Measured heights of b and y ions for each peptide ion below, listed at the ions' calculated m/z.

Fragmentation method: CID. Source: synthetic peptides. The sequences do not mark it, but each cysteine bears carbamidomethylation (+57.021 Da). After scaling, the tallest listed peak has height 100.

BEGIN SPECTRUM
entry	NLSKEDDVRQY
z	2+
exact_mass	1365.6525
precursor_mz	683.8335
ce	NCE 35
Masse 228.134, Int. 8 b2
Masse 310.140, Int. 2 y2
Masse 315.166, Int. 4 b3
Masse 344.169, Int. 1 b6^2
Masse 398.185, Int. 1 y6^2
Masse 443.261, Int. 2 b4
Masse 451.217, Int. 1 b8^2
Masse 462.707, Int. 1 y7^2
Masse 466.241, Int. 12 y3
Masse 526.754, Int. 11 y8^2
Masse 529.267, Int. 3 b9^2
Masse 565.309, Int. 100 y4
Masse 570.270, Int. 49 y9^2
Masse 572.304, Int. 6 b5
Masse 593.297, Int. 12 b10^2
Masse 626.812, Int. 11 y10^2
Masse 687.331, Int. 1 b6
Masse 795.363, Int. 19 y6
Masse 802.358, Int. 54 b7
Masse 901.426, Int. 4 b8
Masse 924.406, Int. 42 y7
Masse 1052.501, Int. 12 y8
Masse 1057.527, Int. 4 b9
Masse 1139.533, Int. 21 y9
END SPECTRUM

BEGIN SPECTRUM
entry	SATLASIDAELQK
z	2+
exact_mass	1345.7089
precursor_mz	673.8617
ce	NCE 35
Masse 260.124, Int. 6 b3
Masse 275.171, Int. 5 y2
Masse 352.185, Int. 1 y6^2
Masse 373.208, Int. 7 b4
Masse 388.255, Int. 17 y3
Masse 444.245, Int. 22 b5
Masse 452.243, Int. 1 y8^2
Masse 487.761, Int. 2 y9^2
Masse 517.298, Int. 31 y4
Masse 531.277, Int. 11 b6
Masse 544.303, Int. 4 y10^2
Masse 588.335, Int. 22 y5
Masse 594.827, Int. 22 y11^2
Masse 630.346, Int. 2 y12^2
Masse 644.361, Int. 11 b7
Masse 703.362, Int. 75 y6
Masse 759.388, Int. 11 b8
Masse 816.446, Int. 36 y7
Masse 830.425, Int. 10 b9
Masse 903.478, Int. 100 y8
Masse 959.468, Int. 11 b10
Masse 974.515, Int. 53 y9
Masse 1072.552, Int. 7 b11
Masse 1087.599, Int. 9 y10
Masse 1188.647, Int. 3 y11
Masse 1200.611, Int. 15 b12
END SPECTRUM

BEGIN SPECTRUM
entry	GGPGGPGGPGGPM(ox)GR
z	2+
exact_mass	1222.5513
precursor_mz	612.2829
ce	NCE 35
Masse 175.119, Int. 1 y1
Masse 212.103, Int. 1 b3
Masse 232.140, Int. 2 y2
Masse 269.124, Int. 3 b4
Masse 326.146, Int. 15 b5
Masse 344.166, Int. 1 y7^2
Masse 372.677, Int. 1 y8^2
Masse 379.176, Int. 1 y3
Masse 401.187, Int. 1 y9^2
Masse 423.199, Int. 4 b6
Masse 449.714, Int. 30 y10^2
Masse 476.229, Int. 7 y4
Masse 478.224, Int. 17 y11^2
Masse 480.220, Int. 5 b7
Masse 506.735, Int. 1 y12^2
Masse 533.250, Int. 8 y5
Masse 537.242, Int. 9 b8
Masse 555.261, Int. 100 y13^2
Masse 583.772, Int. 4 y14^2
Masse 590.271, Int. 2 y6
Masse 634.294, Int. 1 b9
Masse 687.324, Int. 38 y7
Masse 691.316, Int. 2 b10
Masse 744.346, Int. 15 y8
Masse 748.337, Int. 2 b11
Masse 801.367, Int. 6 y9
Masse 845.390, Int. 1 b12
Masse 898.420, Int. 44 y10
Masse 955.441, Int. 9 y11
Masse 992.425, Int. 3 b13
Masse 1012.463, Int. 4 y12
Masse 1049.447, Int. 1 b14
Masse 1109.516, Int. 1 y13
Masse 1166.537, Int. 1 y14
END SPECTRUM

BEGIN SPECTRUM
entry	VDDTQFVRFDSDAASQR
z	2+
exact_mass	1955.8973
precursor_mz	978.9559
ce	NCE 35
Masse 303.178, Int. 1 y2
Masse 330.130, Int. 1 b3
Masse 390.210, Int. 1 y3
Masse 425.188, Int. 1 y8^2
Masse 431.177, Int. 1 b4
Masse 461.247, Int. 1 y4
Masse 481.241, Int. 1 b8^2
Masse 498.723, Int. 1 y9^2
Masse 532.284, Int. 49 y5
Masse 559.236, Int. 1 b5
Masse 576.773, Int. 1 y10^2
Masse 612.288, Int. 1 b10^2
Masse 626.307, Int. 1 y11^2
Masse 647.311, Int. 1 y6
Masse 699.842, Int. 2 y12^2
Masse 706.304, Int. 1 b6
Masse 713.318, Int. 1 b12^2
Masse 734.343, Int. 35 y7
Masse 748.836, Int. 1 b13^2
Masse 763.871, Int. 3 y13^2
Masse 784.355, Int. 1 b14^2
Masse 805.373, Int. 4 b7
Masse 814.395, Int. 100 y14^2
Masse 849.370, Int. 5 y8
Masse 871.908, Int. 95 y15^2
Masse 891.900, Int. 1 b16^2
Masse 929.422, Int. 1 y16^2
Masse 961.474, Int. 3 b8
Masse 996.438, Int. 7 y9
Masse 1108.542, Int. 1 b9
Masse 1152.539, Int. 1 y10
Masse 1223.569, Int. 33 b10
Masse 1251.608, Int. 1 y11
Masse 1310.601, Int. 1 b11
Masse 1398.676, Int. 1 y12
Masse 1425.628, Int. 42 b12
Masse 1496.665, Int. 2 b13
Masse 1526.735, Int. 1 y13
Masse 1567.702, Int. 3 b14
Masse 1627.782, Int. 1 y14
Masse 1654.734, Int. 1 b15
Masse 1782.793, Int. 3 b16
END SPECTRUM

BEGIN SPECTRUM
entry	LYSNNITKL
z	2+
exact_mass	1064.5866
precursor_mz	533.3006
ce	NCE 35
Masse 260.197, Int. 11 y2
Masse 277.155, Int. 22 b2
Masse 361.245, Int. 13 y3
Masse 364.187, Int. 4 b3
Masse 395.227, Int. 1 y7^2
Masse 467.753, Int. 20 b8^2
Masse 474.329, Int. 4 y4
Masse 476.759, Int. 10 y8^2
Masse 478.230, Int. 1 b4
Masse 588.372, Int. 2 y5
Masse 592.273, Int. 4 b5
Masse 702.414, Int. 6 y6
Masse 705.357, Int. 10 b6
Masse 789.446, Int. 100 y7
Masse 806.404, Int. 17 b7
Masse 934.499, Int. 9 b8
Masse 952.510, Int. 7 y8
END SPECTRUM

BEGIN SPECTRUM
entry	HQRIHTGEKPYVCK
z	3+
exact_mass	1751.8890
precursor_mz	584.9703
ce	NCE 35
Masse 203.610, Int. 1 y3^2
Masse 266.125, Int. 10 b2
Masse 268.159, Int. 2 b4^2
Masse 285.141, Int. 2 y4^2
Masse 307.143, Int. 51 y2
Masse 333.668, Int. 2 y5^2
Masse 336.688, Int. 12 b5^2
Masse 387.212, Int. 17 b6^2
Masse 397.715, Int. 8 y6^2
Masse 406.212, Int. 20 y3
Masse 415.723, Int. 15 b7^2
Masse 422.226, Int. 9 b3
Masse 462.236, Int. 7 y7^2
Masse 480.244, Int. 34 b8^2
Masse 490.747, Int. 6 y8^2
Masse 535.310, Int. 49 b4
Masse 541.271, Int. 50 y9^2
Masse 544.291, Int. 73 b9^2
Masse 569.275, Int. 40 y4
Masse 592.818, Int. 4 b10^2
Masse 609.800, Int. 11 y10^2
Masse 666.328, Int. 100 y5
Masse 666.342, Int. 100 y11^2
Masse 672.369, Int. 41 b5
Masse 674.349, Int. 32 b11^2
Masse 723.884, Int. 90 b12^2
Masse 744.393, Int. 26 y12^2
Masse 773.417, Int. 9 b6
Masse 794.423, Int. 24 y6
Masse 803.899, Int. 70 b13^2
Masse 808.422, Int. 71 y13^2
Masse 830.438, Int. 7 b7
Masse 923.466, Int. 4 y7
Masse 959.481, Int. 19 b8
Masse 980.487, Int. 17 y8
Masse 1081.535, Int. 8 y9
Masse 1087.576, Int. 4 b9
Masse 1331.678, Int. 1 y11
END SPECTRUM

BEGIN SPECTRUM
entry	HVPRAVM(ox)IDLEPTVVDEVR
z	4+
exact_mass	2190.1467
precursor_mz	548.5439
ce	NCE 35
Masse 164.101, Int. 1 b4^3
Masse 167.597, Int. 1 b3^2
Masse 175.119, Int. 5 y1
Masse 187.780, Int. 1 b5^3
Masse 202.119, Int. 1 y3^2
Masse 237.135, Int. 13 b2
Masse 269.815, Int. 3 b7^3
Masse 274.187, Int. 9 y2
Masse 281.166, Int. 1 b5^2
Masse 307.509, Int. 1 b8^3
Masse 309.166, Int. 10 y5^2
Masse 330.701, Int. 3 b6^2
Masse 334.187, Int. 1 b3
Masse 358.701, Int. 12 y6^2
Masse 383.546, Int. 4 b10^3
Masse 403.230, Int. 11 y3
Masse 404.218, Int. 4 b7^2
Masse 409.224, Int. 2 y7^2
Masse 426.561, Int. 5 b11^3
Masse 457.751, Int. 42 y8^2
Masse 458.911, Int. 8 b12^3
Masse 490.288, Int. 9 b4
Masse 492.594, Int. 31 b13^3
Masse 518.257, Int. 73 y4
Masse 518.274, Int. 73 b9^2
Masse 522.272, Int. 12 y9^2
Masse 525.617, Int. 29 b14^3
Masse 558.640, Int. 8 b15^3
Masse 561.326, Int. 4 b5
Masse 574.816, Int. 38 b10^2
Masse 578.814, Int. 5 y10^2
Masse 596.982, Int. 5 b16^3
Masse 617.325, Int. 74 y5
Masse 639.337, Int. 74 b11^2
Masse 639.996, Int. 74 b17^3
Masse 652.347, Int. 7 y17^3
Masse 660.394, Int. 25 b6
Masse 673.019, Int. 100 b18^3
Masse 685.370, Int. 6 y18^3
Masse 687.864, Int. 8 b12^2
Masse 692.870, Int. 36 y12^2
Masse 716.394, Int. 20 y6
Masse 738.387, Int. 30 b13^2
Masse 766.387, Int. 12 y13^2
Masse 787.922, Int. 34 b14^2
Masse 807.429, Int. 1 b7
Masse 815.921, Int. 1 y14^2
Masse 817.441, Int. 5 y7
Masse 837.456, Int. 3 b15^2
Masse 851.440, Int. 1 y15^2
Masse 914.494, Int. 4 y8
Masse 920.513, Int. 1 b8
Masse 929.491, Int. 1 y16^2
Masse 959.491, Int. 1 b17^2
Masse 1027.551, Int. 1 y18^2
Masse 1035.540, Int. 1 b9
Masse 1043.537, Int. 3 y9
Masse 1277.667, Int. 1 b11
END SPECTRUM

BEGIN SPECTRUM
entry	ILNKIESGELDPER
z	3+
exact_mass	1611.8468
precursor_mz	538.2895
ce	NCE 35
Masse 175.119, Int. 1 y1
Masse 201.111, Int. 5 y3^2
Masse 227.175, Int. 15 b2
Masse 235.160, Int. 1 b4^2
Masse 258.624, Int. 2 y4^2
Masse 291.702, Int. 1 b5^2
Masse 304.162, Int. 1 y2
Masse 315.166, Int. 8 y5^2
Masse 341.218, Int. 2 b3
Masse 356.224, Int. 4 b6^2
Masse 379.688, Int. 1 y6^2
Masse 399.740, Int. 2 b7^2
Masse 401.214, Int. 56 y3
Masse 408.198, Int. 3 y7^2
Masse 428.250, Int. 3 b8^2
Masse 451.714, Int. 6 y8^2
Masse 469.313, Int. 3 b4
Masse 492.772, Int. 24 b9^2
Masse 516.236, Int. 55 y9^2
Masse 516.241, Int. 55 y4
Masse 549.314, Int. 11 b10^2
Masse 572.778, Int. 2 y10^2
Masse 582.397, Int. 4 b5
Masse 606.827, Int. 31 b11^2
Masse 629.325, Int. 33 y5
Masse 636.825, Int. 3 y11^2
Masse 655.354, Int. 1 b12^2
Masse 693.847, Int. 100 y12^2
Masse 711.440, Int. 12 b6
Masse 719.875, Int. 1 b13^2
Masse 750.389, Int. 31 y13^2
Masse 758.368, Int. 10 y6
Masse 798.472, Int. 5 b7
Masse 815.389, Int. 3 y7
Masse 855.493, Int. 4 b8
Masse 902.421, Int. 3 y8
Masse 984.536, Int. 20 b9
Masse 1031.464, Int. 1 y9
Masse 1097.620, Int. 1 b10
Masse 1144.548, Int. 1 y10
Masse 1212.647, Int. 2 b11
END SPECTRUM

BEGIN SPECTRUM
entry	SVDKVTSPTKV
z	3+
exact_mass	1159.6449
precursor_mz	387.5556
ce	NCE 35
Masse 118.086, Int. 1 y1
Masse 174.118, Int. 1 y3^2
Masse 187.108, Int. 12 b2
Masse 215.618, Int. 1 b4^2
Masse 222.644, Int. 12 y4^2
Masse 246.181, Int. 1 y2
Masse 265.153, Int. 1 b5^2
Masse 266.160, Int. 4 y5^2
Masse 302.135, Int. 2 b3
Masse 315.676, Int. 4 b6^2
Masse 316.684, Int. 1 y6^2
Masse 347.229, Int. 1 y3
Masse 359.193, Int. 6 b7^2
Masse 366.219, Int. 1 y7^2
Masse 430.230, Int. 2 b4
Masse 430.266, Int. 2 y8^2
Masse 444.282, Int. 18 y4
Masse 458.243, Int. 1 b9^2
Masse 487.779, Int. 100 y9^2
Masse 522.290, Int. 1 b10^2
Masse 529.298, Int. 2 b5
Masse 531.314, Int. 7 y5
Masse 537.314, Int. 2 y10^2
Masse 630.346, Int. 2 b6
Masse 632.361, Int. 1 y6
Masse 717.378, Int. 3 b7
Masse 731.430, Int. 1 y7
Masse 859.525, Int. 1 y8
Masse 915.478, Int. 1 b9
END SPECTRUM

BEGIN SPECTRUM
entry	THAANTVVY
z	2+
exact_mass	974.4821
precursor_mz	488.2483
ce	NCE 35
Masse 182.081, Int. 43 y1
Masse 191.098, Int. 1 b4^2
Masse 239.114, Int. 1 b2
Masse 281.150, Int. 77 y2
Masse 298.643, Int. 1 b6^2
Masse 310.151, Int. 2 b3
Masse 348.177, Int. 10 b7^2
Masse 380.218, Int. 3 y3
Masse 381.188, Int. 2 b4
Masse 397.711, Int. 85 b8^2
Masse 437.725, Int. 1 y8^2
Masse 481.266, Int. 2 y4
Masse 495.231, Int. 1 b5
Masse 595.309, Int. 1 y5
Masse 596.279, Int. 1 b6
Masse 666.346, Int. 1 y6
Masse 695.347, Int. 100 b7
Masse 737.383, Int. 1 y7
Masse 794.416, Int. 76 b8
END SPECTRUM

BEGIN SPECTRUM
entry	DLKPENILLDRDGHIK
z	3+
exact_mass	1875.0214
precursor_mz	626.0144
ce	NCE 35
Masse 199.132, Int. 1 y3^2
Masse 229.118, Int. 1 b2
Masse 260.197, Int. 1 y2
Masse 285.156, Int. 1 y5^2
Masse 349.179, Int. 1 b6^2
Masse 357.213, Int. 1 b3
Masse 363.206, Int. 2 y6^2
Masse 397.256, Int. 1 y3
Masse 405.721, Int. 1 b7^2
Masse 420.720, Int. 1 y7^2
Masse 454.266, Int. 4 b4
Masse 454.277, Int. 4 y4
Masse 462.263, Int. 1 b8^2
Masse 477.262, Int. 1 y8^2
Masse 518.805, Int. 1 b9^2
Masse 533.804, Int. 1 y9^2
Masse 569.304, Int. 1 y5
Masse 576.319, Int. 1 b10^2
Masse 583.309, Int. 2 b5
Masse 647.367, Int. 2 y11^2
Masse 654.370, Int. 1 b11^2
Masse 697.352, Int. 1 b6
Masse 711.883, Int. 5 b12^2
Masse 711.889, Int. 5 y12^2
Masse 725.405, Int. 1 y6
Masse 740.394, Int. 1 b13^2
Masse 760.415, Int. 100 y13^2
Masse 808.923, Int. 7 b14^2
Masse 810.436, Int. 2 b7
Masse 824.462, Int. 9 y14^2
Masse 840.432, Int. 1 y7
Masse 865.465, Int. 7 b15^2
Masse 923.520, Int. 1 b8
Masse 953.516, Int. 1 y8
Masse 1036.604, Int. 1 b9
Masse 1066.600, Int. 2 y9
Masse 1151.631, Int. 1 b10
Masse 1179.684, Int. 1 y10
Masse 1293.727, Int. 1 y11
Masse 1422.759, Int. 1 b12
Masse 1422.770, Int. 1 y12
Masse 1479.780, Int. 1 b13
END SPECTRUM

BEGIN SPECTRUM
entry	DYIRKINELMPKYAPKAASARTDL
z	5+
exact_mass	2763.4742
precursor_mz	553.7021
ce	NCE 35
Masse 226.131, Int. 34 b5^3
Masse 247.129, Int. 1 y2
Masse 263.825, Int. 1 b6^3
Masse 279.098, Int. 12 b2
Masse 288.161, Int. 1 y5^2
Masse 301.840, Int. 2 b7^3
Masse 311.510, Int. 1 y9^3
Masse 331.677, Int. 4 y6^2
Masse 348.177, Int. 2 y3
Masse 367.196, Int. 5 y7^2
Masse 367.540, Int. 5 y11^3
Masse 382.549, Int. 2 b9^3
Masse 392.182, Int. 4 b3
Masse 395.235, Int. 12 b6^2
Masse 402.714, Int. 5 y8^2
Masse 421.895, Int. 11 y12^3
Masse 426.229, Int. 3 b10^3
Masse 452.256, Int. 6 b7^2
Masse 458.580, Int. 7 b11^3
Masse 464.593, Int. 1 y13^3
Masse 466.762, Int. 22 y9^2
Masse 496.944, Int. 29 y14^3
Masse 516.777, Int. 19 b8^2
Masse 540.624, Int. 10 y15^3
Masse 548.283, Int. 3 b4
Masse 550.807, Int. 1 y11^2
Masse 573.319, Int. 18 b9^2
Masse 575.315, Int. 27 y5
Masse 578.319, Int. 23 y16^3
Masse 579.312, Int. 27 b14^3
Masse 611.662, Int. 21 b15^3
Masse 621.333, Int. 19 y17^3
Masse 632.338, Int. 100 y12^2
Masse 638.840, Int. 42 b10^2
Masse 654.361, Int. 52 b16^3
Masse 659.347, Int. 32 y18^3
Masse 662.347, Int. 90 y6
Masse 676.378, Int. 30 b5
Masse 687.366, Int. 34 b11^2
Masse 696.386, Int. 16 y13^2
Masse 701.719, Int. 6 b18^3
Masse 730.729, Int. 5 b19^3
Masse 733.384, Int. 67 y7
Masse 739.740, Int. 2 y20^3
Masse 744.912, Int. 36 y14^2
Masse 751.413, Int. 30 b12^2
Masse 754.409, Int. 8 b20^3
Masse 789.462, Int. 4 b6
Masse 804.421, Int. 35 y8
Masse 806.442, Int. 4 b21^3
Masse 810.432, Int. 7 y15^2
Masse 829.469, Int. 1 y22^3
Masse 832.945, Int. 2 b13^2
Masse 868.464, Int. 28 b14^2
Masse 878.467, Int. 1 b23^3
Masse 903.505, Int. 3 b7
Masse 931.496, Int. 1 y17^2
Masse 932.516, Int. 3 y9
Masse 981.037, Int. 1 b16^2
Masse 988.517, Int. 1 y18^2
Masse 1016.556, Int. 1 b17^2
Masse 1029.569, Int. 2 y10
Masse 1032.547, Int. 2 b8
Masse 1045.059, Int. 1 y19^2
Masse 1095.591, Int. 1 b19^2
Masse 1100.606, Int. 1 y11
Masse 1145.631, Int. 2 b9
Masse 1243.699, Int. 1 y22^2
Masse 1259.684, Int. 1 b22^2
Masse 1263.669, Int. 1 y12
Masse 1276.672, Int. 10 b10
Masse 1373.725, Int. 1 b11
END SPECTRUM